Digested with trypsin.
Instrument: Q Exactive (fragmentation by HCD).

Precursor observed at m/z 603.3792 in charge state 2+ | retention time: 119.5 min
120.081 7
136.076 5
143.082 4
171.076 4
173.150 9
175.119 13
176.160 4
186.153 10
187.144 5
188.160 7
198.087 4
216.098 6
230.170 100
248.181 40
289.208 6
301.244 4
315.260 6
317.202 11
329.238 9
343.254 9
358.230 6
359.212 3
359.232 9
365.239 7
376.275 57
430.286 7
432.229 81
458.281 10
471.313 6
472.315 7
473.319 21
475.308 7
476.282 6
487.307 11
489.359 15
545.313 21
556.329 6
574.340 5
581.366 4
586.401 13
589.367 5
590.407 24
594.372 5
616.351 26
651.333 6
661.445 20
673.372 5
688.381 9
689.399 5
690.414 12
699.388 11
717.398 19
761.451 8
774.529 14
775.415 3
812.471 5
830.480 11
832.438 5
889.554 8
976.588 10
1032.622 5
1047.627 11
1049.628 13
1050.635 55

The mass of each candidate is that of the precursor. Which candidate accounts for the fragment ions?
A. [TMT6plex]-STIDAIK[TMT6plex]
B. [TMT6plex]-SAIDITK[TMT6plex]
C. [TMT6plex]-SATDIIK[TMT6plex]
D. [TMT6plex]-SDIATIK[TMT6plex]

[TMT6plex]-SDIATIK[TMT6plex] (D). Count the b and y ions that match: 6 for A, 6 for B, 7 for C and 12 for D.

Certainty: 99%
Explained peaks:
tag ion	230.170
a1	289.208
b1	317.202
y1	376.275
b2	432.229
y2	489.359
b3	545.313
y3	590.407
precursor-H2O(2+)	594.372
b4	616.351
y4	661.445
a5	689.399
b5-H2O	699.388
b5	717.398
y5	774.529
b6-H2O	812.471
b6	830.480
y6	889.554